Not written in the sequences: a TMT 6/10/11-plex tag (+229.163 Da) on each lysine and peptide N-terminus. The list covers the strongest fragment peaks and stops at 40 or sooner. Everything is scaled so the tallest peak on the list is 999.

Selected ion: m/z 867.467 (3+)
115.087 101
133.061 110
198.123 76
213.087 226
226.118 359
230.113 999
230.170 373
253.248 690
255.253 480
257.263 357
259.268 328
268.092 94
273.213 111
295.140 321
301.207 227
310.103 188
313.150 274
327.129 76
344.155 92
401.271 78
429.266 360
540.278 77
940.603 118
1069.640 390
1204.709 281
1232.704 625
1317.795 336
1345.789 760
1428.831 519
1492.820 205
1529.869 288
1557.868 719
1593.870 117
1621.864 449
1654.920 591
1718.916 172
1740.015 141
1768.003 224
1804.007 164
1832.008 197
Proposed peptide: AQPGKEYLM[+15.9949]EPLPQSINPN
P(correct): 0.99
Monoisotopic mass: 2599.3722 Da | Share of listed intensity explained: 78% | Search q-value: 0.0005 | From protein: NADPH-dependent aldehyde reductase 1 (KIW84_040221, A0A9D4X4R2) | Species: Pisum sativum | Precursor neutral mass: 2599.379 Da | Order not shown by the fragments: P3-K5, P13-I16
Marked peaks:
115.087 101 ?
133.061 110 y1+
198.123 76 int. QP-CO
213.087 226 y2-NH3+
226.118 359 int. QP
230.113 999 y2+
230.170 373 cleaved tag
253.248 690 ?
255.253 480 ?
257.263 357 ?
259.268 328 ?
268.092 94 ?
273.213 111 a1+
295.140 321 int. PQS-H2O
301.207 227 b1+
310.103 188 ?
313.150 274 int. PQS
327.129 76 y3-NH3+
344.155 92 y3+
401.271 78 a2+
429.266 360 b2+
540.278 77 int. PQSIN
940.603 118 b5+
1069.640 390 b6+
1204.709 281 a7+
1232.704 625 b7+
1317.795 336 a8+
1345.789 760 b8+
1428.831 519 b9-CH4SO+
1492.820 205 b9+
1529.869 288 ?
1557.868 719 b10-CH4SO+
1593.870 117 a10+
1621.864 449 b10+
1654.920 591 b11-CH4SO+
1718.916 172 b11+
1740.015 141 ?
1768.003 224 b12-CH4SO+
1804.007 164 a12+
1832.008 197 b12+

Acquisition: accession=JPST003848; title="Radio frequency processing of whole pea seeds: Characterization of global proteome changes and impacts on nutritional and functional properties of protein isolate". The sample was taken from Lathyrus oleraceus subsp. oleraceus. Conditions of this sample: material: seed protein isolate. The proteins had been digested by trypsin. Acquired on Q Exactive.